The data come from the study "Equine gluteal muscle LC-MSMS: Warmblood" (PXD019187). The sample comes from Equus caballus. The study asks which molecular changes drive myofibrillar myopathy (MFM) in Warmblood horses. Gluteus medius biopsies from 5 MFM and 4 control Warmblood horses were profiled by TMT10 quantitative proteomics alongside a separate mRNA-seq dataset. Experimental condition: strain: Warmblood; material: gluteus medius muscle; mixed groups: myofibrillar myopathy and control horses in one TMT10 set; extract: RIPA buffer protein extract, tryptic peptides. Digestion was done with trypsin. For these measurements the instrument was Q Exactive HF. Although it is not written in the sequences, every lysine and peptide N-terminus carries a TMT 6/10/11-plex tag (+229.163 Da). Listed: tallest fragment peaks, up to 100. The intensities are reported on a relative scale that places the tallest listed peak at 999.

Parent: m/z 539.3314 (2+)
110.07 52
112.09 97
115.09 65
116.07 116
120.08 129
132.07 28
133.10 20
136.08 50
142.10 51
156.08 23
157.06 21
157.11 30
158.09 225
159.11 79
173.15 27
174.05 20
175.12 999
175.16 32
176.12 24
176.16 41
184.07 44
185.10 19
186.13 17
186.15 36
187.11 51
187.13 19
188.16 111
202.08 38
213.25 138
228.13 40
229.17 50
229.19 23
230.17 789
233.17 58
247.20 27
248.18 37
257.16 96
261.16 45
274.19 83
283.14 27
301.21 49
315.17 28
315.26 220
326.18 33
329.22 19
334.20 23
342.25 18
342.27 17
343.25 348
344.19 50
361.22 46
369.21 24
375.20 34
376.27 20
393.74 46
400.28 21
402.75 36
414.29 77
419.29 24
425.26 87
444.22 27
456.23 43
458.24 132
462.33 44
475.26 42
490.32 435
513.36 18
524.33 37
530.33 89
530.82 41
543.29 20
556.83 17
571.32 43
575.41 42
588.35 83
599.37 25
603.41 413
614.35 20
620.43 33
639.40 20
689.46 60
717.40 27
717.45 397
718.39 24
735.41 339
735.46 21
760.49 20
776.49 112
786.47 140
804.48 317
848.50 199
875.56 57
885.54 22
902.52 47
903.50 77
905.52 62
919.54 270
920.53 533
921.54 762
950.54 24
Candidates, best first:
* LFLNSVR | 0.99
Elemental formula: C47[13C]4H85N12[15N]O12 | Mass error: -5.8 ppm | Intensity explained: 62% | Bond coverage: 6 of 6 | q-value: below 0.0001 | Protein match: Apolipoprotein B (APOB, A0A3Q2HRX3) | Position in protein: 793-799 | Taxon: Equus caballus | Neutral mass: 1076.648 Da | Order not fixed by the main ion series: none
Identified fragments:
y1 175.12
y2 274.19
y3 361.22
y4 475.26
y5 588.35
y6 735.41
b1 343.25
b2 490.32
b3 603.41
b4 717.45
b5 804.48
y1-H2O 157.11
y1-NH3 158.09
y2-NH3 257.16
y3-NH3 344.19
y4-NH3 458.24
y5-NH3 571.32
y6-H2O 717.40
y6-NH3 718.39
b5-H2O 786.47
b6-H2O 885.54
a1 315.26
a2 462.33
a3 575.41
a4 689.46
a5 776.49
p-H2O²⁺ 530.33
p-NH3²⁺ 530.82
internal SV-CO 159.11
internal NS-H2O 184.07
internal SV 187.11
internal NS 202.08
internal LN 228.13
internal FL-CO 233.17
internal FL 261.16
internal LNS 315.17
internal FLN 375.20
immonium R-NH3 112.09
immonium F 120.08
intact tag 230.17